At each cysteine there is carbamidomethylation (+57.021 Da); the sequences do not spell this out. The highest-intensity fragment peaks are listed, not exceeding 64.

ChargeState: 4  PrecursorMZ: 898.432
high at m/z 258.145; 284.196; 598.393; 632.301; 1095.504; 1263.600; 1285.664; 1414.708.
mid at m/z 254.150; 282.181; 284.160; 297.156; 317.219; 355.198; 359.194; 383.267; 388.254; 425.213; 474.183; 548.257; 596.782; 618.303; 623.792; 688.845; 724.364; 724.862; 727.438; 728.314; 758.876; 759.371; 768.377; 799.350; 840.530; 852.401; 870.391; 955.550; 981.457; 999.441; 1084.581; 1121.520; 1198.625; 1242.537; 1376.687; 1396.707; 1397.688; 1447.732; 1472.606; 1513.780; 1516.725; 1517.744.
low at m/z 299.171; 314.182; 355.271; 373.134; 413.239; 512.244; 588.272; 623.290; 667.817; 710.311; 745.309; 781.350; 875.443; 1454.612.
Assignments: 258.15 -> b3 | 282.18 -> int PAI | 297.16 -> int PAGA | 359.19 -> y4 | 373.13 -> int EGGE | 425.21 -> int PAGAQ | 512.24 -> int PAGAQS | 548.26 -> b11^2+ | 588.27 -> b12-17^2+ | 596.78 -> b12^2+ | 623.29 -> b13-18^2+ | 623.79 -> b13-17^2+ | 632.30 -> b13^2+ | 688.85 -> b14^2+ | 724.36 -> b15^2+ | 724.86 -> b15^2+ 13C | 758.88 -> b16-18^2+ | 759.37 -> b16-17^2+ | 981.46 -> b10 | 1095.50 -> b11 | 1263.60 -> b13 | 1376.69 -> b14 | 1447.73 -> b15 | 1516.73 -> b16-18 | 1517.74 -> b16-17
Rank 1: GVTAITHGDENPAIASITLPAGAQSSEAAEGGEETPAA
Match probability: 60%
Other possibilities: another sequence or form (40%)
Observed mass: 3589.699 Da

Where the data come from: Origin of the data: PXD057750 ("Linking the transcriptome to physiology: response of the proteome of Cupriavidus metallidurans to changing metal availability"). The sample comes from Cupriavidus metallidurans CH34. Sample details: medium: Tris-buffered mineral salt medium with sodium gluconate. Cleaved with trypsin. Instrument: Orbitrap Exploris 480, HCD.